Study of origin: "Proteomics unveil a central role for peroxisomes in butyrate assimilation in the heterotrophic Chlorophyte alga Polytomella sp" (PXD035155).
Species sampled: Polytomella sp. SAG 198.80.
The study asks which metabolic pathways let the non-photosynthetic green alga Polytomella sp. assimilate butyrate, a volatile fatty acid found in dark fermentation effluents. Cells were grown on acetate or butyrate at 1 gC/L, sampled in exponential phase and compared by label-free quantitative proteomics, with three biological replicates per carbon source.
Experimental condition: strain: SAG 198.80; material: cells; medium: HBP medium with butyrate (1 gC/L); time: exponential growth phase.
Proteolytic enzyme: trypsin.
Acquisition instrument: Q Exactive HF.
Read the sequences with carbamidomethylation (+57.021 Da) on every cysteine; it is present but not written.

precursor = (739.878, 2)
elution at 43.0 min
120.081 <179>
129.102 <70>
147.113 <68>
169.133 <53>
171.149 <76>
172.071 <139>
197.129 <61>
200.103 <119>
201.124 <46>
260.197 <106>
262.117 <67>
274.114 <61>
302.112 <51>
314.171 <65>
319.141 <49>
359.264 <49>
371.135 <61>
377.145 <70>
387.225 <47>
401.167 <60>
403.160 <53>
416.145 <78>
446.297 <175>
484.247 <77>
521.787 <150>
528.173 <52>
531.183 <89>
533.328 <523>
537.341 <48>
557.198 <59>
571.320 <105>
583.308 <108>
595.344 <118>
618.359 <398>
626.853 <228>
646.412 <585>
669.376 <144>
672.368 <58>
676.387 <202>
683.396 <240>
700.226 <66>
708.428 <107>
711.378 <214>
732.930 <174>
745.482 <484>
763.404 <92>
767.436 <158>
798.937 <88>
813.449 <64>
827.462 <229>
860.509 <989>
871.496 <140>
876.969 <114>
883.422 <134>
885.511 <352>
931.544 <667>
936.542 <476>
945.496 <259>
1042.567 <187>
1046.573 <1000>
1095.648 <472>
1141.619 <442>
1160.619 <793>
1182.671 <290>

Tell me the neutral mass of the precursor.
Using (m/z − 1.00728) × 2, the mass is 1477.741 Da.

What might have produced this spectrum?
GNFNDADVLSSVLK
Assignment confidence: very high, 99%

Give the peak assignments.
120.081 Imm-F, 129.102 y1-18, 147.113 y1, 172.071 b2, 201.124 LS internal, 260.197 y2, 262.117 NF internal, 302.112 b3-17, 319.141 b3, 359.264 y3, 377.145 FND internal, 387.225 VLSS internal, 401.167 DADV internal, 446.297 y4, 531.183 b5-17, 533.328 y5, 646.412 y6, 745.482 y7, 860.509 y8, 931.544 y9, 1046.573 y10, 1160.619 y11

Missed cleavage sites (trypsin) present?
Count: 0.

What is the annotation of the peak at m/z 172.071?
It is b2 at m/z 172.071: the first 2 residues (GN), charge 1+.